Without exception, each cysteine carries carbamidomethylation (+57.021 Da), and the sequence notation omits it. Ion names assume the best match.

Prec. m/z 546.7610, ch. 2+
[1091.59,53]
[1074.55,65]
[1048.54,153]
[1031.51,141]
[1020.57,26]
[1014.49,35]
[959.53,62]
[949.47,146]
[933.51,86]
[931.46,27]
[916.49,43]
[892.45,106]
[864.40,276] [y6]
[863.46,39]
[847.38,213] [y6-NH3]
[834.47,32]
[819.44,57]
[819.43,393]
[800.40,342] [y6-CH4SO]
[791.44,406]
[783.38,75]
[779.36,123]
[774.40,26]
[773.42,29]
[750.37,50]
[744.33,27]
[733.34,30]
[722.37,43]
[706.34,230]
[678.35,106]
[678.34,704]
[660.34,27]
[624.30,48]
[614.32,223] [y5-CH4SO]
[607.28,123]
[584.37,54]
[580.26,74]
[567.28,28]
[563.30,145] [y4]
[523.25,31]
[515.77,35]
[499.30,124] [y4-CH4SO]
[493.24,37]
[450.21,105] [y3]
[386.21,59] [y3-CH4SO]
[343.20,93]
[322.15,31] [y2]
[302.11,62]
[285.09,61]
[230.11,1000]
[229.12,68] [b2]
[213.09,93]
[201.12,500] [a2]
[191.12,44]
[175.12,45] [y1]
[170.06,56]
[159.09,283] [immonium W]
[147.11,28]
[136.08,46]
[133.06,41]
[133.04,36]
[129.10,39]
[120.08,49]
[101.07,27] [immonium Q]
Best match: DIWDIQM[+15.9949]R
Conf.: high, 99%
PTMs: oxidation on M7
Chemical formula: C47H73N13O15S
Theoretical neutral mass: 1091.5070 Da
Mass error: +0.4 ppm
Intensity explained: 31%
Backbone bonds with an ion: 5 of 7

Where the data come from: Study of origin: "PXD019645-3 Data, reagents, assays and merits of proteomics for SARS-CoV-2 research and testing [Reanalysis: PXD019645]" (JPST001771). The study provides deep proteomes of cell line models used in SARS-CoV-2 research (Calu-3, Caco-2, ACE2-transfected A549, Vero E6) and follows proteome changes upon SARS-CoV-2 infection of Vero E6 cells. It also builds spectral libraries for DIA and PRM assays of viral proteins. The sample: material: cells. Proteolysis was carried out with trypsin. Data were collected on Orbitrap Fusion Lumos.